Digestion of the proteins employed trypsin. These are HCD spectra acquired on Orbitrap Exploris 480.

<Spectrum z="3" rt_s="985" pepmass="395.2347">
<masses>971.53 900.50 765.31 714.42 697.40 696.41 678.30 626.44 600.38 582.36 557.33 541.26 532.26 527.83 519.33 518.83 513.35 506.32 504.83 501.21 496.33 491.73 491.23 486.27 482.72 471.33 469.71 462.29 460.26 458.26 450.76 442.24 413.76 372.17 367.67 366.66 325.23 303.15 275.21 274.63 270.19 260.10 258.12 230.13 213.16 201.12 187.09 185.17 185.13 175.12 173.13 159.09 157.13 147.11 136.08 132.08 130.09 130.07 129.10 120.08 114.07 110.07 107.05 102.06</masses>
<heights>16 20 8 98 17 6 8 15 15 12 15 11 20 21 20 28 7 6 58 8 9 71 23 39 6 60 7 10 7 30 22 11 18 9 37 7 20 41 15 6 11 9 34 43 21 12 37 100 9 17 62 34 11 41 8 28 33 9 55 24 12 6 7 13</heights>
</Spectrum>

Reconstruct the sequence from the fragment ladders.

The precursor's neutral mass is 1182.682 Da, given m/z 395.2347 and charge 3+.

The y ions, taken from the C-terminus, build up from water plus a proton (19.018):
y1 147.11: +128.09 = K
y2 275.21: +128.10 = K
y4 471.33: +196.12 = perhaps P + V (order unknown)
y5 600.38: +129.05 = E
y6 714.42: +114.04 = N
y7 900.50: +186.08 = W
y8 971.53: +71.03 = A
From the last y ion to the intact peptide (MH+): 212.16 = perhaps L/I + V (order unknown)

So far the sequence reads (212.16 Da)AWNE(196.12 Da)KK, with masses in place of the unread parts.

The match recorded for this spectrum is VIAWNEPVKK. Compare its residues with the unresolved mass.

Gap 212.16 -> VI (212.152)
Gap 196.12 -> PV (196.121)
Calculated mass 1182.676 Da; observed 1182.682 Da.

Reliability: firm
Fragment matches: 102.06 -> imm. E, 129.10 -> y1-H2O, 130.09 -> y1-NH3, 147.11 -> y1, 159.09 -> imm. W, 185.17 -> a2, 213.16 -> b2, 275.21 -> y2, 325.23 -> internal PVK, 372.17 -> internal AWN, 442.24 -> y7-NH3 2+, 450.76 -> y7 2+, 471.33 -> y4, 486.27 -> y8 2+, 501.21 -> internal AWNE, 582.36 -> y5-H2O, 600.38 -> y5, 696.41 -> y6-H2O, 697.40 -> y6-NH3, 714.42 -> y6, 900.50 -> y7, 971.53 -> y8
Further peaks fit a co-eluting peptide: RLMGVLRPLK/3 at m/z 394.92, with 270.19 -> b2, 458.26 -> b4, 513.35 -> y4, 557.33 -> b5, 626.44 -> y5